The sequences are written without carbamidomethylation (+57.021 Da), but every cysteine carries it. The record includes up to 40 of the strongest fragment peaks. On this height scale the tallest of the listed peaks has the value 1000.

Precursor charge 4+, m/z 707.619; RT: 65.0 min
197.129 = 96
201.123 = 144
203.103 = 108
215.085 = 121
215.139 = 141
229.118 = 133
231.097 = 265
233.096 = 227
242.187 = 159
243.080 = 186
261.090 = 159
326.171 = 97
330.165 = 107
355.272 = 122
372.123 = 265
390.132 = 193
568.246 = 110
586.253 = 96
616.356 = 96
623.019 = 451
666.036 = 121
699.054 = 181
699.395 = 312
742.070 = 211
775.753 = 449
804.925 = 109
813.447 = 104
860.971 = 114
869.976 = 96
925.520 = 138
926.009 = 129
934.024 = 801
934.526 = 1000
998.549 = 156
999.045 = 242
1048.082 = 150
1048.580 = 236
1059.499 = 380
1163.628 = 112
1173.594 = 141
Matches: {"EMEITEVEPPGRLDSSTQDRLIALK": "probable, 90%"}
PTMs: none
Elemental formula: C120H203N33O43S
Monoisotopic mass: 2826.4433 Da
Explained intensity: 83%
Bond coverage: 8 of 24
Protein: Bromodomain-containing protein 7 (BRD7, Q9NPI1)
Position in protein: 498-522
Protein's organism: Homo sapiens
Measured neutral mass: 2826.447 Da
Annotation: [(934.526, "y17^2 M+1"), (934.024, "y17^2"), (623.019, "y17^3"), (775.753, "y21^3"), (699.395, "y19^3 M+1"), (372.123, "b3-18"), (231.097, "int(TE)"), (999.045, "y18^2 M+1"), (1048.580, "y19^2 M+1"), (233.096, "a2"), (742.070, "y20^3"), (390.132, "b3"), (243.080, "b2-18"), (699.054, "y19^3"), (261.090, "b2"), (242.187, "y2-18"), (998.549, "y18^2"), (1048.082, "y19^2"), (201.123, "int(EV-28)"), (215.139, "int(IT)"), (925.520, "y17-17^2"), (229.118, "int(EV)"), (666.036, "y18^3"), (203.103, "int(TE-28)"), (330.165, "int(TEV)"), (813.447, "y22^3"), (326.171, "int(VEP)"), (616.356, "y11^2"), (197.129, "int(IT-18)"), (586.253, "b5-18")]

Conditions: Sample source (organism): Homo sapiens. The sample: strain: U2OS; treatment: hydroxyurea; time: 24 h; extract: His10-SUMO-2 conjugate purification (denaturing). The sample was digested using trypsin. Acquired with HCD fragmentation.